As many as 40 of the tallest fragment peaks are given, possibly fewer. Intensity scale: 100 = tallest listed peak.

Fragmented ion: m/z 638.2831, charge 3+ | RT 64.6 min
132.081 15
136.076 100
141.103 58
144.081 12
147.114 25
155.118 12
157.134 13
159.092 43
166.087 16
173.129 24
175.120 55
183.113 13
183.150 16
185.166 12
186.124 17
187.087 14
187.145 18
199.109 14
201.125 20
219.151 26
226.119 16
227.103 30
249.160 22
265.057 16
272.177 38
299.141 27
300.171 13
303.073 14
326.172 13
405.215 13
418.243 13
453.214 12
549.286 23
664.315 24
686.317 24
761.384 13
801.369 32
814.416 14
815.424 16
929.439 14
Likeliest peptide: LWTSSMDYQHDMGVSR, 0.90
Formula: C81H121N23O27S2
Calculated monoisotopic mass: 1911.8244 Da
Error: +1.6 ppm
Order not shown by the fragments: L1-W2, T3-Y8, G13-S15
Assignments: imm. Y = 136.076, imm. W = 159.092, y1 = 175.120, a2 = 272.177, b2 = 300.171, y4 = 418.243, y5 = 549.286, y6 = 664.315, y7 = 801.369, y8 = 929.439

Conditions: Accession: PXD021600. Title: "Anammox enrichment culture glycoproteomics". Species listed for the study: Candidatus Kuenenia stuttgartensis and Candidatus Brocadia sapporoensis. Conditions of this sample: material: enrichment culture biomass. The protein sample was treated with trypsin for digestion. The measurements used Q Exactive as the mass spectrometer and HCD for fragmentation.